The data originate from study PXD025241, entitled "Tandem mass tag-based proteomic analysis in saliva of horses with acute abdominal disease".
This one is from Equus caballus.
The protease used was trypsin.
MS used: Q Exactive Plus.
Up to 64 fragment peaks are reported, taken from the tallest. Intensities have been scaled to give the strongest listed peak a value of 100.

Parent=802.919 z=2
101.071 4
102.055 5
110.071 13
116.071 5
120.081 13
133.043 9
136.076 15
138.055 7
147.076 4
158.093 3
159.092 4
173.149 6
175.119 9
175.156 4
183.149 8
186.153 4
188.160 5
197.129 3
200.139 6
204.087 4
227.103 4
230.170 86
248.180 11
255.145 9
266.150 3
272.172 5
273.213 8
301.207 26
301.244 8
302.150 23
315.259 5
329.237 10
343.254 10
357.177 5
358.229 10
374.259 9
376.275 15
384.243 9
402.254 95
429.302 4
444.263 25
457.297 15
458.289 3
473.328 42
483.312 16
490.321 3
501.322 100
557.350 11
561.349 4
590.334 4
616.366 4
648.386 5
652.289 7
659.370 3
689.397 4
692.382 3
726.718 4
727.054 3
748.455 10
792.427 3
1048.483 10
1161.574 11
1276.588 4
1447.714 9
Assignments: y1 +R = 175.119, y2 +P = 272.172, y5 +GC(+57.02)Y = 652.289, y9 = 1048.483, y10 +L = 1161.574, y11 +D = 1276.588, b1 +(+229.16)-V = 329.237, b2 +D = 444.263, b3 +L = 557.350, y1-NH3 = 158.093, y2-NH3 = 255.145, a1 = 301.244, immonium E = 102.055, immonium C(cam) = 133.043, immonium Y = 136.076, whole tag = 230.170
Interpretation: (+229.16)-VDLPGLEGC(+57.02)YPR 99%
Elemental formula: C68[13C]4H114N17[15N]O21S | Calculated mass: 1603.8231 Da | Explained intensity: 29% | Cleavages seen: 6 of 11 | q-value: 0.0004 | Observed mass: 1603.823 Da | Peptide ends: one end was not made by the enzyme | Order taken from the database: P4-E7, G8-Y10